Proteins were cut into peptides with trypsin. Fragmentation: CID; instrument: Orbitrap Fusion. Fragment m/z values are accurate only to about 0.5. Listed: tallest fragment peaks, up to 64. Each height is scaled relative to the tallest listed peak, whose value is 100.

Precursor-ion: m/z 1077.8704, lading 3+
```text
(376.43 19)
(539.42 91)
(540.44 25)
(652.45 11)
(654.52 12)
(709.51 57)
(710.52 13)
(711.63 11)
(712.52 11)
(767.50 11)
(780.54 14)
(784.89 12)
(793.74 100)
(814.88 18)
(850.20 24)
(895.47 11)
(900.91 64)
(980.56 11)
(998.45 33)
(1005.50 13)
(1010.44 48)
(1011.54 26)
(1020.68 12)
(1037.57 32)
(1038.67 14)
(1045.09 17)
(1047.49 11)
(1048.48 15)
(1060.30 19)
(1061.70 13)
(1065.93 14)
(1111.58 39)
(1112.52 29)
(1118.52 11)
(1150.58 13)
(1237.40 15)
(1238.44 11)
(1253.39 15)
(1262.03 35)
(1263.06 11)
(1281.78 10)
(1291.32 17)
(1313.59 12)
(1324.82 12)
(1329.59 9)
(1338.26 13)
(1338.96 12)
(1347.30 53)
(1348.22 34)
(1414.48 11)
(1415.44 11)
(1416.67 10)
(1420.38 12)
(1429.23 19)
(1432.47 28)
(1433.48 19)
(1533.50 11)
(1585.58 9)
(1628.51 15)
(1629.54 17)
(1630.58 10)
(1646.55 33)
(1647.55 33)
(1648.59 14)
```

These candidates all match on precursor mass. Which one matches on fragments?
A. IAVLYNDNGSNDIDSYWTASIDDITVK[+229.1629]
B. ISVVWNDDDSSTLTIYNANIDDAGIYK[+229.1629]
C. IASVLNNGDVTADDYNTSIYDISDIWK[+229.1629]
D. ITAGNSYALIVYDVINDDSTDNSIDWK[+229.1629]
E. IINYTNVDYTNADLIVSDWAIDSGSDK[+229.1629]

The answer is ISVVWNDDDSSTLTIYNANIDDAGIYK[+229.1629], option B.

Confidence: very strong, 99%
Peak labels:
m/z 376.43: y1
m/z 539.42: y2
m/z 540.44: y2 isotope
m/z 652.45: y3
m/z 709.51: y4
m/z 710.52: y4 isotope
m/z 767.50: b14^2+
m/z 780.54: y5
m/z 793.74: y12^2+
m/z 850.20: y13^2+
m/z 895.47: y6
m/z 900.91: y14^2+
m/z 998.45: b18^2+
m/z 1010.44: y7
m/z 1011.54: y7 isotope
m/z 1111.58: b20^2+
m/z 1253.39: b23-18^2+
m/z 1262.03: b23^2+
m/z 1281.78: b24-18^2+
m/z 1338.26: b25-18^2+
m/z 1347.30: b25^2+